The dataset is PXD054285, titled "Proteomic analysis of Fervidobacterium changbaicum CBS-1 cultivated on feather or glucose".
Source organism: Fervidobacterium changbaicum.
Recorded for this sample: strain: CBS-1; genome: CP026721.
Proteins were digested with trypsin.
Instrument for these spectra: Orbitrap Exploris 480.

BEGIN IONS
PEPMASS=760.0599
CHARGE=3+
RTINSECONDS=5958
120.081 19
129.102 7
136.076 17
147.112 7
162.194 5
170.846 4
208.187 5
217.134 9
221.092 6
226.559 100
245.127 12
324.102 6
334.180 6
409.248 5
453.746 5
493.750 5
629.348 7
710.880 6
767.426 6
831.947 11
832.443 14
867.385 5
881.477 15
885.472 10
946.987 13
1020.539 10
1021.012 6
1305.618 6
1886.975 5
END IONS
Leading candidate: YGLLGENILGTDFSFELYVK
Match confidence: 90%
Modified residues: none
Monoisotopic mass: 2277.1569 Da
Error: +0.4 ppm
Matched intensity: 30%
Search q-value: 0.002
Neutral mass: 2277.158 Da
Interpreted peaks:
* 120.081 = immonium F
* 129.102 = y1-H2O
* 136.076 = immonium Y
* 147.112 = y1
* 221.092 = b2
* 334.180 = b3
* 409.248 = y3
* 885.472 = y7
* 1020.539 = y18-H2O++
* 1021.012 = y18-NH3++
* 1305.618 = y11